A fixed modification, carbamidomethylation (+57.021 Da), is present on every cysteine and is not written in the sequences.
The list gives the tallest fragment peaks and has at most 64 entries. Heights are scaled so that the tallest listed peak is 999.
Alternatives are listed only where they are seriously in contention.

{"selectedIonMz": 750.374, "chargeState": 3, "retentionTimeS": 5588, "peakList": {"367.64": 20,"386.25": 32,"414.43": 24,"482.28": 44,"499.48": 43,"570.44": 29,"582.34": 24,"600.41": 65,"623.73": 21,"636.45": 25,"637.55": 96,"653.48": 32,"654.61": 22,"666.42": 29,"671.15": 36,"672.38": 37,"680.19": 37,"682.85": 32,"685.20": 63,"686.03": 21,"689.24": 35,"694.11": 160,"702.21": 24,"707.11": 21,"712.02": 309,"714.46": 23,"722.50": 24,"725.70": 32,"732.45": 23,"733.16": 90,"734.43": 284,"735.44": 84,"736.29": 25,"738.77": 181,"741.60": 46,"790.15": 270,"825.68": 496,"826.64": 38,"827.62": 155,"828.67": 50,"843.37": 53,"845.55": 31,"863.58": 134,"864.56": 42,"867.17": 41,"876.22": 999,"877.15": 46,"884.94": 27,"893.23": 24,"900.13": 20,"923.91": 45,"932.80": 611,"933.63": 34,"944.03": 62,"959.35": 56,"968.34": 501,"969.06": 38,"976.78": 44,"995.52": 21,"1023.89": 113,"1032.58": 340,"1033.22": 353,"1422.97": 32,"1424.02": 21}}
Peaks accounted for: 386.25 -> b4; 414.43 -> b8++; 499.48 -> b5; 570.44 -> y9++; 600.41 -> b6; 637.55 -> y5 or b12++; 653.48 -> b7-H2O; 694.11 -> b13++; 712.02 -> y12++; 734.43 -> y6; 735.44 -> y6 13C; 790.15 -> y13++; 825.68 -> y14++; 827.62 -> b8; 828.67 -> b8 13C; 845.55 -> y7-H2O; 863.58 -> y7; 864.56 -> y7 13C; 876.22 -> y15++; 932.80 -> y16++; 968.34 -> y17++; 976.78 -> y8; 1023.89 -> y18-H2O++; 1032.58 -> y18++
Hits:
1. GQEALTARPGEYLEPVDFEK [0.99]
PTMs: none; Molecular formula: C100H153N25O34; Theoretical neutral mass: 2248.1012 Da; Bond coverage: 11 of 19; Source protein: Pyruvate carboxylase (pycA, A0A0H3JRU9); Residues: 938-957; Measured neutral mass: 2248.100 Da; Order not shown by the fragments: G1-Q2, P9-E11, P15-K20

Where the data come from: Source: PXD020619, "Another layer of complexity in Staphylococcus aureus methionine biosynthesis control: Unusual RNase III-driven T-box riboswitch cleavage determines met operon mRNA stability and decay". The material is from Staphylococcus aureus subsp. aureus str. Newman. The digesting enzyme was trypsin. Fragmentation technique: CID. Fragment m/z values are accurate only to about 0.5.